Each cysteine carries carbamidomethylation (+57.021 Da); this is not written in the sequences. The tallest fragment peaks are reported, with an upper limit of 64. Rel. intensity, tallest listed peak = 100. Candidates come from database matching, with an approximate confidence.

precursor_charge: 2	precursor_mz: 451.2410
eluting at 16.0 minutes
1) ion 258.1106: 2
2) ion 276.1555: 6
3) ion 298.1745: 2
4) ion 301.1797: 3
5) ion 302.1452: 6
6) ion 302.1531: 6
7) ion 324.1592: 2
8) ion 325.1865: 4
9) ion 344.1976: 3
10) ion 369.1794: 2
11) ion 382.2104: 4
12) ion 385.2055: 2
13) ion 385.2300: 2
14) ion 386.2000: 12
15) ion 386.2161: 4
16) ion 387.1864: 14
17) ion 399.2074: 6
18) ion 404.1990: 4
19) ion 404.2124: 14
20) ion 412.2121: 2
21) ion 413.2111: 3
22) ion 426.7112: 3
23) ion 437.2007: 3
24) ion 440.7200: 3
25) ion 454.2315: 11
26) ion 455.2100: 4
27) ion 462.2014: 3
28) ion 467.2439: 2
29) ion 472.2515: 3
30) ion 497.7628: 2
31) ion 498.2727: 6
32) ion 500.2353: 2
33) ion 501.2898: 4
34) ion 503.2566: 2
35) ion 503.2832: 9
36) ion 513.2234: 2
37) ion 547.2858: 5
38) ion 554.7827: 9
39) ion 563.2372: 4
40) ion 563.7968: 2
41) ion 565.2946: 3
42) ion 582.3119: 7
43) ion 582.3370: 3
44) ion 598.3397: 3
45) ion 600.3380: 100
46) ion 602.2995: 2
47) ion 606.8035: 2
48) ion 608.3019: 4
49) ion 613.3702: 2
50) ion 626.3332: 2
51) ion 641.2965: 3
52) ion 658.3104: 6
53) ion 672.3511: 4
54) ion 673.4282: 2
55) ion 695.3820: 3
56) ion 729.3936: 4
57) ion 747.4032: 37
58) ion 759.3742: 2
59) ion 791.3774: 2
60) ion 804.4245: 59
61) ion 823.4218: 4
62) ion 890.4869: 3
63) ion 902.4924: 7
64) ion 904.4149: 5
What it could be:
1. PGFPVQEK 99%
Chemical formula: C42H64N10O12
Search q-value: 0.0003
Source protein: Fibulin-2 (Fbln2, P37889)
Observed mass: 900.467 Da
Fragment ions: 600.3380 y5, 804.4245 y7, 747.4032 y6, 387.1864 y3-NH3, 404.2124 y3, 386.2000 y3-H2O, 454.2315 internal PVQE, 503.2832 y4, 276.1555 y2, 498.2727 b5, 302.1531 b3, 399.2074 b4, 729.3936 y6-H2O, 325.1865 internal PVQ, 598.3397 a6, 344.1976 internal FPV, 626.3332 b6, 258.1106 internal QE

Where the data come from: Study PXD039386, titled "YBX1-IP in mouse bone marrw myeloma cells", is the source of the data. The sample was taken from Mus musculus. Recorded for this sample: material: bone marrow myeloma cells; treatment: immunoprecipitation with anti-YBX1 antibody; extract: YBX1 immunoprecipitate, in-gel trypsin digest. Proteolytic enzyme: trypsin. Run on Q Exactive HF, fragmented with CID.